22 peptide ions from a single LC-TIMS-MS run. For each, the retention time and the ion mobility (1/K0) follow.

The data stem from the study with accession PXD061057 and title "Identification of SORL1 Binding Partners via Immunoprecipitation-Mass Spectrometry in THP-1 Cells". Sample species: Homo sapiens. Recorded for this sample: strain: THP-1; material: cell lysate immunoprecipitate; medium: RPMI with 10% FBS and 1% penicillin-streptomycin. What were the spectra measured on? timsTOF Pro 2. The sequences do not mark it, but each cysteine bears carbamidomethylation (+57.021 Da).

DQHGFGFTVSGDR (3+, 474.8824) RT 34.4 min; 1/K0 = 0.753
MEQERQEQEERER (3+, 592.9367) RT 3.0 min; 1/K0 = 0.805
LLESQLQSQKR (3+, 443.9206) RT 20.0 min; 1/K0 = 0.761
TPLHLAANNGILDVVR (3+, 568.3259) RT 49.9 min; 1/K0 = 0.792
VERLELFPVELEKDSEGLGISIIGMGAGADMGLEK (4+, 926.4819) RT 67.4 min; 1/K0 = 0.967
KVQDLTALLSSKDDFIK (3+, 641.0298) RT 53.1 min; 1/K0 = 0.920
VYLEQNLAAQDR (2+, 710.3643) RT 33.6 min; 1/K0 = 0.976
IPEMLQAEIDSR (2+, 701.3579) RT 46.9 min; 1/K0 = 0.966
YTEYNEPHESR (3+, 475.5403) RT 14.6 min; 1/K0 = 0.793
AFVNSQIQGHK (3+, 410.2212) RT 18.3 min; 1/K0 = 0.695
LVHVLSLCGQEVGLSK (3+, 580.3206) RT 45.4 min; 1/K0 = 0.798
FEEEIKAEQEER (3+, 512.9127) RT 23.2 min; 1/K0 = 0.817
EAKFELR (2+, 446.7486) RT 19.5 min; 1/K0 = 0.793
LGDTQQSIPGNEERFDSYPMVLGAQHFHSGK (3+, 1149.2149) RT 47.2 min; 1/K0 = 1.214
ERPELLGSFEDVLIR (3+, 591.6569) RT 61.8 min; 1/K0 = 0.810
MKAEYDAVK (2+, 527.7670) RT 15.8 min; 1/K0 = 0.839
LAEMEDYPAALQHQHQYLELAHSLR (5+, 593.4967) RT 49.9 min; 1/K0 = 0.876
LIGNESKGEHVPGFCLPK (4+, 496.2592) RT 38.2 min; 1/K0 = 0.838
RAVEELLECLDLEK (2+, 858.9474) RT 56.0 min; 1/K0 = 1.067
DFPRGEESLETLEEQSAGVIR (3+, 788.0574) RT 56.7 min; 1/K0 = 0.910
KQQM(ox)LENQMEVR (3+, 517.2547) RT 19.7 min; 1/K0 = 0.780
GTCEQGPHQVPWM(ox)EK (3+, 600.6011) RT 25.0 min; 1/K0 = 0.793